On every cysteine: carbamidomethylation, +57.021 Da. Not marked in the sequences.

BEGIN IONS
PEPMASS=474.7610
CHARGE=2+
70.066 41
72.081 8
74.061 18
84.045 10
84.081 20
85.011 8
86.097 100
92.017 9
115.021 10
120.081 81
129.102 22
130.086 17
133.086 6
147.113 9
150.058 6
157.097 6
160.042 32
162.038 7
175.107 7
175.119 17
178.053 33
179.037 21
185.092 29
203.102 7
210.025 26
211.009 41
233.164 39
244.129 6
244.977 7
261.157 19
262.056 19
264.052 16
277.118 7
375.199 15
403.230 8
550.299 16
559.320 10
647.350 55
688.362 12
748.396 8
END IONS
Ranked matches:
  LFEALNNK 75%
  another sequence or form 25%
Neutral mass: 947.507 Da
Marked peaks: 84.045 imm(E-H2O), 84.081 imm(K-NH3), 86.097 imm(L/I), 120.081 imm(F), 129.102 y1-H2O, 130.086 y1-NH3, 147.113 y1, 233.164 a2, 244.129 y2-NH3, 261.157 b2, 375.199 y3, 559.320 y5, 688.362 b6

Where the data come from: Source species: Homo sapiens. Acetonitrile protein precipitation, DTT/iodoacetamide, two-step trypsin digestion, C18 ZipTip desalting, MassPREP digest standard spike; nanoLC M-Class HSS T3 C18 180 min gradient, Q Exactive Plus, positive DDA top10; pooled libraries in split m/z ranges. The protease here was trypsin. Instrument of acquisition: Q Exactive Plus. Where isotope peaks gave a fragment's charge, it was converted to its singly charged m/z.